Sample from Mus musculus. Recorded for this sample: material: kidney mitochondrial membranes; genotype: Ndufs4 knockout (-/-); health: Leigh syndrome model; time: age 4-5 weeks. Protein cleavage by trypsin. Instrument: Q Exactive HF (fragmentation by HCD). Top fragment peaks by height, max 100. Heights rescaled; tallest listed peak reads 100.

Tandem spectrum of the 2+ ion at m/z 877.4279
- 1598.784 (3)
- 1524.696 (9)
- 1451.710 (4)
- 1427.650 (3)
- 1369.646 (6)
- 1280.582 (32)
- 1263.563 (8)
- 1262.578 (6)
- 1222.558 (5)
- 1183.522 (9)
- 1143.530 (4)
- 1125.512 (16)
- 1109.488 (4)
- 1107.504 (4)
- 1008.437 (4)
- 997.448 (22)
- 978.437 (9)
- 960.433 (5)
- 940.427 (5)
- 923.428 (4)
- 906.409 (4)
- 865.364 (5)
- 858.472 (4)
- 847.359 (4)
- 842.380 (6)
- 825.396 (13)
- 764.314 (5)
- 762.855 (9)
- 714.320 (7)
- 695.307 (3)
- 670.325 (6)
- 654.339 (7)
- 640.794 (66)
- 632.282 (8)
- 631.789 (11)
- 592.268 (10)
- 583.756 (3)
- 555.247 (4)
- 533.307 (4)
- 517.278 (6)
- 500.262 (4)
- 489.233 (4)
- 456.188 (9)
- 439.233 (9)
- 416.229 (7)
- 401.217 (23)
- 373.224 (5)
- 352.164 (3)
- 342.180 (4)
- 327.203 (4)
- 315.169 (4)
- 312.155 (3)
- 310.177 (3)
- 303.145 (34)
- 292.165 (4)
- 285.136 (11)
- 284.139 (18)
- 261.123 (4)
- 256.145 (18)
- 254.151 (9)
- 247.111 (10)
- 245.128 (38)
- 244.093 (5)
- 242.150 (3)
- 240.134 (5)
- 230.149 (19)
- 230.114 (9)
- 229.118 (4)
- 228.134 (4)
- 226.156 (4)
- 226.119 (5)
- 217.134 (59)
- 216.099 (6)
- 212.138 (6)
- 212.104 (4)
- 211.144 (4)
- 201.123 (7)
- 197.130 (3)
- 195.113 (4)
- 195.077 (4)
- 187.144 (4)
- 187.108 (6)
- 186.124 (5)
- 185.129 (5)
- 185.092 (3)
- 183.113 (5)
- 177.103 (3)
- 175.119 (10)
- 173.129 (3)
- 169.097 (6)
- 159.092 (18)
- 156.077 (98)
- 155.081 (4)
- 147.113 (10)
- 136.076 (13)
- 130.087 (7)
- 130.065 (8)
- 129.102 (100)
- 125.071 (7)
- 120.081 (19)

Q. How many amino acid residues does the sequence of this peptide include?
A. Number of residues: 15.

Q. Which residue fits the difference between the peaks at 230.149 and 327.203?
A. The match is proline (P): gap 97.054, residue mass 97.053.

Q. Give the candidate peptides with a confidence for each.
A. TKPFPWGDGNHTLFH
ID confidence: 0.99

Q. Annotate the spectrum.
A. 156.077 (y1+); 303.145 (y2+); 416.229 (y3+); 517.278 (y4+); 654.339 (y5+); 825.396 (y7+); 940.427 (y8+); 997.448 (y9+); 1183.522 (y10+); 592.268 (y10++); 1280.582 (y11+); 640.794 (y11++); 1427.650 (y12+); 1524.696 (y13+); 762.855 (y13++); 230.149 (b2+); 327.203 (b3+); 1451.710 (b13+); 1598.784 (b14+); 285.136 (y2-H2O+); 583.756 (y10-NH3++); 1262.578 (y11-H2O+); 1263.563 (y11-NH3+); 631.789 (y11-H2O++); 632.282 (y11-NH3++); 212.138 (b2-H2O+); 310.177 (b3-NH3+); 217.134 (internal-PF-CO); 226.156 (internal-KP); 245.128 (internal-PF); 256.145 (internal-PW-CO); 284.139 (internal-PW); 342.180 (internal-PFP); 373.224 (internal-KPF); 456.188 (internal-PWGD); 120.081 (F immonium); 159.092 (W immonium)